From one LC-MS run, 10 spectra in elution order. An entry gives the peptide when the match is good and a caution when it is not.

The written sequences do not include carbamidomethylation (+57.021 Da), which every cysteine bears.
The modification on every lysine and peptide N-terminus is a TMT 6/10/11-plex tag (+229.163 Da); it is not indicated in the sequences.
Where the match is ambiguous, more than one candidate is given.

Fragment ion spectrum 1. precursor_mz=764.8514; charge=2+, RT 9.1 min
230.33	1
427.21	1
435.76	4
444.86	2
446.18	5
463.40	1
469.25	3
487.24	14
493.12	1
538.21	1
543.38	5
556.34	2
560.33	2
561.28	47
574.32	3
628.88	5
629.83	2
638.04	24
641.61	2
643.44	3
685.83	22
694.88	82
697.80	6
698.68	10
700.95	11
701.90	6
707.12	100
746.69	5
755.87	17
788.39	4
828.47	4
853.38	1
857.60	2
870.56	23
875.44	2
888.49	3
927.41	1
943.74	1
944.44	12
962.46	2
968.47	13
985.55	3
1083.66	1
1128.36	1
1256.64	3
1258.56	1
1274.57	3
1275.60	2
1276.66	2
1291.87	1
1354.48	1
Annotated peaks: 487.24 = y4 | 968.47 = y8 | 446.18 = b2 +SE | 561.28 = b3 +D | 788.39 = b5 +AR | 875.44 = b6 +S | 469.25 = y4-H2O | 556.34 = y5-H3PO4 | 643.44 = y6-H3PO4 | 870.56 = y8-H3PO4 | 435.76 = y8-H3PO4++ | 985.55 = y9-H3PO4 | 543.38 = b3-H2O | 944.44 = b7-H3PO4 | 1256.64 = b10-H3PO4 | 628.88 = b10-H3PO4++ | 755.87 = precursor-H2O++
Best hit: SEDARSS[+79.9663]PSQR - 0.80 or SEDARSSPS[+79.9663]QR - 0.10
Positional isomers that this scan does not fully resolve.

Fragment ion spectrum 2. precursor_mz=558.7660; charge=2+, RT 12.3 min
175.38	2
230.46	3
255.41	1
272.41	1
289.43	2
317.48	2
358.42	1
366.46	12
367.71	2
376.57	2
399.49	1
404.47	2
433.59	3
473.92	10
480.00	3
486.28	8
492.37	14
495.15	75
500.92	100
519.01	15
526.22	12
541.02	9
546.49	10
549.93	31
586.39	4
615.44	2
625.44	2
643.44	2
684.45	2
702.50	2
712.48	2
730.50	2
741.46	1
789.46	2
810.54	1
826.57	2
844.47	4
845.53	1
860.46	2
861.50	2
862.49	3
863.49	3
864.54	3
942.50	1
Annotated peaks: 175.38 = y1 +R | 433.59 = y4 +GSN | 546.49 = y5 +L | 317.48 = b1 +S | 404.47 = b2 +S | 684.45 = b4 +S[+79.9663]L | 615.44 = y6-H3PO4 | 702.50 = y7-H3PO4 | 586.39 = b4-H3PO4 | 643.44 = b5-H3PO4 | 730.50 = b6-H3PO4 | 844.47 = b7-H3PO4 | 549.93 = precursor-H2O++ | 845.53 = b7-H3PO4 M+1
Best hit: SSS[+79.9663]LGSNR - 0.90 or SS[+79.9663]SLGSNR - 0.05
Positional isomers that this scan does not fully resolve.
Elemental formula: C38[13C]4H75N13[15N]O19P | Mass error: -0.1 ppm | Share of listed intensity explained: 19%

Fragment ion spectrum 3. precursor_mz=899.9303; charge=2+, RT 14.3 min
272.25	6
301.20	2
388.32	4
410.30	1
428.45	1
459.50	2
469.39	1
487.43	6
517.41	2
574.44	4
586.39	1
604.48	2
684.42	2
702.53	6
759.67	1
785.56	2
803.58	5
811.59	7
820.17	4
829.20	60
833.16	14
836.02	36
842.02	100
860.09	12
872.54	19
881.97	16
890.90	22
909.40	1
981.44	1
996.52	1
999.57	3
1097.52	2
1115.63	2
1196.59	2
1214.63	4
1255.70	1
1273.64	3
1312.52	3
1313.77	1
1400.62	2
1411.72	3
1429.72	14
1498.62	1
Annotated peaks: 272.25 = y2 +PR | 1097.52 = y10 | 1312.52 = y12 +SQ | 1411.72 = y13 +V | 301.20 = b1 +A | 388.32 = b2 +S | 487.43 = b3 +V | 574.44 = b4 +S | 702.53 = b5 +Q | 803.58 = b6 +T | 1115.63 = b9 +SPQ | 1273.64 = b11 +SA | 428.45 = y4-H3PO4 | 586.39 = y6-H3PO4 | 811.59 = y8-H3PO4 | 999.57 = y10-H3PO4 | 604.48 = y11-H2O++ | 1214.63 = y12-H3PO4 | 1313.77 = y13-H3PO4 | 469.39 = b3-H2O | 785.56 = b6-H2O | 872.54 = b7-H2O | 1255.70 = b11-H2O | 1429.72 = b13-H3PO4 | 890.90 = precursor-H2O++
Best hit: ASVSQTSPQSASS[+79.9663]PR - 0.85 or ASVSQTSPQSAS[+79.9663]SPR - 0.10
Positional isomers that this scan does not fully resolve.
Elemental formula: C67[13C]4H121N21[15N]O30P | Mass error: -0.0 ppm | Share of listed intensity explained: 32%

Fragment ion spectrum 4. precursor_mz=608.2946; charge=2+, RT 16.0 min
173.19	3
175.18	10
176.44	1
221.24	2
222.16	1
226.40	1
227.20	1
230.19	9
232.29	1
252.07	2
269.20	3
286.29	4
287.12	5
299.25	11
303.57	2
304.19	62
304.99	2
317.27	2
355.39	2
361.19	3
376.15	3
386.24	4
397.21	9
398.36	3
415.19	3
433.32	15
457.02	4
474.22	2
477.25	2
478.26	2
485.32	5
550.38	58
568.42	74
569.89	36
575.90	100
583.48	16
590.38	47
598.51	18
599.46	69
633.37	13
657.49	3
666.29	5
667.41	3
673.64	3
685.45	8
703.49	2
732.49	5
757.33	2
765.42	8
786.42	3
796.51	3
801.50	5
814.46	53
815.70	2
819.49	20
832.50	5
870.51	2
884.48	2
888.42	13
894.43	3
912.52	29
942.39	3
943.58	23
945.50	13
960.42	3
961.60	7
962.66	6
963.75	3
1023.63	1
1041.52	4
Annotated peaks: 175.18 = y1 +R | 304.19 = y2 +E | 433.32 = y3 +E | 633.37 = y5 +TV | 317.27 = y5++ | 732.49 = y6 +V | 819.49 = y7 +S | 397.21 = b1 +S[+79.9663] | 583.48 = b3 +SV | 912.52 = b6 +TVE | 1041.52 = b7 +E | 286.29 = y2-H2O | 287.12 = y2-NH3 | 415.19 = y3-H2O | 801.50 = y7-H2O | 386.24 = b2-H3PO4 | 485.32 = b3-H3PO4 | 666.29 = b4-H2O | 685.45 = b5-H3PO4 | 765.42 = b5-H2O | 814.46 = b6-H3PO4 | 894.43 = b6-H2O | 943.58 = b7-H3PO4 | 599.46 = precursor-H2O++ | 398.36 = b1 M+1
Best hit: S[+79.9663]SVTVEER - 0.90 or SS[+79.9663]VTVEER - 0.10
Positional isomers that this scan does not fully resolve.
Elemental formula: C44[13C]4H84N12[15N]O21P | Mass error: -0.0 ppm | Share of listed intensity explained: 45%

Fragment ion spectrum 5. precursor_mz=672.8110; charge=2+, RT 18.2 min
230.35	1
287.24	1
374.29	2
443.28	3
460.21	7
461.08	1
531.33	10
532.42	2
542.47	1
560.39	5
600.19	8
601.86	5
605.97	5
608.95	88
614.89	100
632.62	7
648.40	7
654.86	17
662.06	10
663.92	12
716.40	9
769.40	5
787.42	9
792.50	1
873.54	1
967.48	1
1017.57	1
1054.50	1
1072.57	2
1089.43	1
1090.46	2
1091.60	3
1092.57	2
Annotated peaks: 460.21 = y4 | 531.33 = y5 +A | 560.39 = b3 +GSW | 443.28 = y4-NH3 | 600.19 = y6-H3PO4 | 873.54 = y8-H3PO4 | 716.40 = b5-H3PO4 | 787.42 = b6-H3PO4 | 1072.57 = b9-H3PO4 | 663.92 = precursor-H2O++ | 461.08 = y4 M+1
Best hit: GSWSS[+79.9663]APTSR - 0.80 or GSWS[+79.9663]SAPTSR - 0.20
Positional isomers that this scan does not fully resolve.

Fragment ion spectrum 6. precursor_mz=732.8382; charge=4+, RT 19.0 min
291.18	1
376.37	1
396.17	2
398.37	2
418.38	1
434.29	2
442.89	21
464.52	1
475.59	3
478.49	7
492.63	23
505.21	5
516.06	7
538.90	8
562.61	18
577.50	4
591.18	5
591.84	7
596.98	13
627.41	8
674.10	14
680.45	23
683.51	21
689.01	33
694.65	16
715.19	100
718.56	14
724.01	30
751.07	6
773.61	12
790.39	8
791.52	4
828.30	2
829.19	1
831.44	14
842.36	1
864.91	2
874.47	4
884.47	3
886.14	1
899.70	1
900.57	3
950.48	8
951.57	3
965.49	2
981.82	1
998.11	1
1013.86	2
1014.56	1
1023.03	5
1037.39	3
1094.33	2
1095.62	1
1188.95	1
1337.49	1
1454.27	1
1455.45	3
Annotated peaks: 884.47 = y6 | 442.89 = y6++ | 478.49 = y7++ +A | 562.61 = y9++ +PA | 492.63 = y12+++ +PSS[+79.9663] | 773.61 = y13++ +A | 516.06 = y13+++ | 874.47 = y15++ +SD | 627.41 = b3 +M[+15.9949]SY | 790.39 = b4 +Y | 950.48 = b5 +C | 1037.39 = b6 +S | 1094.33 = b7 +G | 596.98 = y10-H3PO4++ | 680.45 = y11-H2O++ | 689.01 = y12-H3PO4++ or y11++ | 791.52 = b4 M+1 | 951.57 = b5 M+1
Best hit: M[+15.9949]SYYCSGSSDAPSS[+79.9663]PAAPRPASK - 0.80 or M[+15.9949]SYYCSGSSDAPS[+79.9663]SPAAPRPASK - 0.10
Positional isomers that this scan does not fully resolve.

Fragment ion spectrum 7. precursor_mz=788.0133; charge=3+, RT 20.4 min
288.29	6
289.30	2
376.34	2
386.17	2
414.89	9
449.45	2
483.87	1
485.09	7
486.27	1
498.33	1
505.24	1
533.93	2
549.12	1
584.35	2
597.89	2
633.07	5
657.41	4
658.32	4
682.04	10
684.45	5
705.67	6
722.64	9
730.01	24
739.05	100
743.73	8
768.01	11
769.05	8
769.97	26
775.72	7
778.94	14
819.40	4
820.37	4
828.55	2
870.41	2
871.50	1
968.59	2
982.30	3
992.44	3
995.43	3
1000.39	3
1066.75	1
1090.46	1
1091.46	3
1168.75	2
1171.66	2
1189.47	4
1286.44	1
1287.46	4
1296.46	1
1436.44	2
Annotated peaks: 414.89 = y5++ | 995.43 = y6 +S[+79.9663] | 597.89 = y8++ +QA | 682.04 = y10++ +PA | 819.40 = b6 | 1000.39 = b7 +T[+79.9663] | 1296.46 = b10 +PAQ | 684.45 = b11++ +A | 768.01 = b12++ +S[+79.9663] | 449.45 = y6-H3PO4++ | 968.59 = y7-H3PO4 | 485.09 = y7-H3PO4++ | 386.17 = b2-H2O | 982.30 = b7-H2O
Best hit: SSQDGDT[+79.9663]PAQAS[+79.9663]PPEEK - 0.55 or SS[+79.9663]QDGDTPAQAS[+79.9663]PPEEK - 0.25 or S[+79.9663]SQDGDTPAQAS[+79.9663]PPEEK - 0.20
Positional isomers that this scan does not fully resolve.

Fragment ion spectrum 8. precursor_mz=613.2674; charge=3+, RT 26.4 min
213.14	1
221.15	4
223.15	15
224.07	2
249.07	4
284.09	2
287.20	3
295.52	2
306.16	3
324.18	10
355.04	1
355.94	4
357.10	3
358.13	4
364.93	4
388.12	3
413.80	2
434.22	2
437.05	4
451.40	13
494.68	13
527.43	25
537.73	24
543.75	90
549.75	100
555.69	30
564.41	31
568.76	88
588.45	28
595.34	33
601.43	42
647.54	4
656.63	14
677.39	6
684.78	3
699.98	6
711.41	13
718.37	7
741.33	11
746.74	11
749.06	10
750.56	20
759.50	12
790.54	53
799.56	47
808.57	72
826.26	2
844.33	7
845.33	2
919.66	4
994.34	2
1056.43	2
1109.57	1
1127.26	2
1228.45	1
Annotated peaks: 223.15 = y2 +FG | 324.18 = y3 +T | 711.41 = y7 | 994.34 = y10 +PDA | 358.13 = b2 +AG | 677.39 = b5 +MTS | 844.33 = b6 +S[+79.9663] | 1056.43 = b8 +PD | 564.41 = b9++ +A | 1228.45 = b10 +T | 808.57 = b14++ | 306.16 = y3-H2O | 656.63 = b11-H2O++ | 684.78 = b12-H2O++ | 749.06 = b13-H2O++ | 759.50 = b14-H3PO4++ | 799.56 = b14-H2O++ | 845.33 = b6 M+1
Best hit: AGMTSS[+79.9663]PDATTGQTFG - 0.85 or something unlisted - 0.15
Elemental formula: C70[13C]4H118N18[15N]O31PS | Mass error: -0.0 ppm | Share of listed intensity explained: 28%

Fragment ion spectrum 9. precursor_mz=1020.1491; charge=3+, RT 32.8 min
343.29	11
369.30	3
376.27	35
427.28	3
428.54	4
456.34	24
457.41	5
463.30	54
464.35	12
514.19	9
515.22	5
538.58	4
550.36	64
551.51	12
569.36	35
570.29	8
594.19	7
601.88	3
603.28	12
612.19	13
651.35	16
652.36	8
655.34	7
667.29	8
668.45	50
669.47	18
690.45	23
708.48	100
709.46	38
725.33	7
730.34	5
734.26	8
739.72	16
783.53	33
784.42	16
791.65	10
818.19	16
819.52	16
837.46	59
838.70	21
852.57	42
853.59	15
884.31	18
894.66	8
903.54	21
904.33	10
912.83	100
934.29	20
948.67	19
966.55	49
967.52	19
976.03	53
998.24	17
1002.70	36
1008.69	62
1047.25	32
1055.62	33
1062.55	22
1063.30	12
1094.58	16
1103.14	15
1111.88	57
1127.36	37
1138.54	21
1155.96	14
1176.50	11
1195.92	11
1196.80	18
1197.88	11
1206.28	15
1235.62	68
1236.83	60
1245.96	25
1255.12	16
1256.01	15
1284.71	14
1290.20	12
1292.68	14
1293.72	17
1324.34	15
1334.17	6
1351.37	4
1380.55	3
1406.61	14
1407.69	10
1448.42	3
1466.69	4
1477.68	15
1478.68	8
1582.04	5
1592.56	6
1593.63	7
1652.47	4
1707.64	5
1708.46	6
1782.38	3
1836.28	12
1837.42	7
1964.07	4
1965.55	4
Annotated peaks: 376.27 = y1 +K | 463.30 = y2 +S | 550.36 = y3 +S | 651.35 = y4 +T | 708.48 = y5 +G | 837.46 = y6 +E | 966.55 = y7 +E | 1094.58 = y8 +Q | 1466.69 = y11 +DEQ | 791.65 = y12++ +D | 884.31 = y14++ +NA | 912.83 = y15++ +G | 1138.54 = y19++ | 343.29 = b1 +I | 456.34 = b2 +L | 569.36 = b3 +L | 668.45 = b4 +V | 783.53 = b5 +D | 1235.62 = b9 | 1292.68 = b10 +G | 1406.61 = b11 +N | 1477.68 = b12 +A | 739.72 = b12++ | 1707.64 = b14 +DD | 1047.25 = b17++ +EQQ | 1111.88 = b18++ +E | 1176.50 = b19++ +E | 1255.12 = b21++ +GT | 819.52 = y6-H2O | 903.54 = y15-H2O++ | 1196.80 = y21-H3PO4++ | 852.57 = b6-H3PO4 | 730.34 = b12-H2O++ | 934.29 = b16-H3PO4++ | 998.24 = b17-H3PO4++ | 1062.55 = b18-H3PO4++ | 1127.36 = b19-H3PO4++ | 1206.28 = b21-H3PO4++ | 690.45 = b12-H3PO4++ or y5-H2O | 1245.96 = y21++ or b21-H2O++ | 457.41 = b2 M+1 | 464.35 = y2 M+1 | 551.51 = y3 M+1 | 570.29 = b3 M+1 | 652.36 = y4 M+1 | 669.47 = b4 M+1 | 709.46 = y5 M+1 | 784.42 = b5 M+1 | 853.59 = b6-H3PO4 M+1 | 967.52 = y7 M+1 | 1407.69 = b11 M+1 | 1478.68 = b12 M+1 | 1708.46 = b14 M+1
Best hit: ILLVDS[+79.9663]PGMGNADDEQQEEGTSSK - 0.99
Elemental formula: C118[13C]8H207N30[15N]2O51PS | Mass error: -0.0 ppm | Share of listed intensity explained: 69%

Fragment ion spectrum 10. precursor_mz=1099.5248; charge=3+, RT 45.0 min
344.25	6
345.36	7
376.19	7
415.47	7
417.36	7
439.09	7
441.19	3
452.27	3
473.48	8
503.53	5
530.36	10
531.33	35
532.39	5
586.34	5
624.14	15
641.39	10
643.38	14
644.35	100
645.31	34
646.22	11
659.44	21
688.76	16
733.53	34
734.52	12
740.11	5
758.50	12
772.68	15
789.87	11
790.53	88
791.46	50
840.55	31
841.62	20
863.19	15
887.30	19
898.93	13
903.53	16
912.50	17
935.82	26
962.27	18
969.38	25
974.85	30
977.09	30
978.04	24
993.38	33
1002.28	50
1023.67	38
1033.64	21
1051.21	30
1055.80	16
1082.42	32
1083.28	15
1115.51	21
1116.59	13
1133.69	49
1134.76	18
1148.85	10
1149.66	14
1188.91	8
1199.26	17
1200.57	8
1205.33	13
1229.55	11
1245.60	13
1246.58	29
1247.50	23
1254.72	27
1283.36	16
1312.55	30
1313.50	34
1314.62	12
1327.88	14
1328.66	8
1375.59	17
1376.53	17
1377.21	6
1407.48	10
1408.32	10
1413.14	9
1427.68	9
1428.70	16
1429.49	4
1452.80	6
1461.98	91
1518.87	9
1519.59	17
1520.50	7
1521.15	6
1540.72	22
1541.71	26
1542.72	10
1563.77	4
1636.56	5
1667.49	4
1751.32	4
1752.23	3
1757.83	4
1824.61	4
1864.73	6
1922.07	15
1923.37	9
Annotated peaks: 376.19 = y3 +DEL | 733.53 = y4 +K | 790.53 = y5 +G | 903.53 = y6 +L | 452.27 = y6++ | 1133.69 = y8 +DD | 1246.58 = y9 +L | 624.14 = y9++ | 935.82 = y14++ | 993.38 = y15++ +D | 345.36 = b1 +D | 531.33 = b3 +GE | 644.35 = b4 +L | 840.55 = b6 +PV | 1427.68 = b11 | 1540.72 = b12 +L | 1082.42 = b17++ | 1518.87 = b23++ | 863.19 = b14-H3PO4++ | 977.09 = b16-H3PO4++ | 1033.64 = b17-H3PO4++ | 1148.85 = b19-H3PO4++ | 1205.33 = b20-H3PO4++ | 532.39 = b3 M+1 | 645.31 = b4 M+1 | 734.52 = y4 M+1 | 791.46 = y5 M+1 | 841.62 = b6 M+1 | 1134.76 = y8 M+1 | 1247.50 = y9 M+1 | 1541.71 = b12 M+1
Best hit: DGELPVEDDIDLS[+79.9663]DVELDDLGKDEL - 0.99
Elemental formula: C132[13C]8H225N28[15N]2O58P | Mass error: -0.0 ppm | Share of listed intensity explained: 45%

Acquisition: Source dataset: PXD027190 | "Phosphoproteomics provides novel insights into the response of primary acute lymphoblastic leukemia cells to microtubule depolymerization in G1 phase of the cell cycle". The sample comes from Homo sapiens. The study asks which protein expression and phosphorylation changes follow microtubule depolymerization by vincristine in G1-phase primary acute lymphoblastic leukemia cells. Elutriated G1 cells were treated with vehicle or vincristine for 12 h, with or without palbociclib pretreatment to block death induction, in biological triplicate and measured by TMT-multiplexed phosphoproteomics and total proteomics. Recorded for this sample: strain: ALL-5 primary acute lymphoblastic leukemia cells; material: cells (G1 phase, elutriated); health: acute lymphoblastic leukemia; medium: Iscove's Modified Dulbecco's Medium with supplements; extract: phosphopeptide enriched (TiO2 and Fe-NTA). The protease used was trypsin. The instrument in this experiment was Orbitrap Fusion Lumos. Fragment tolerance: 0.5 m/z.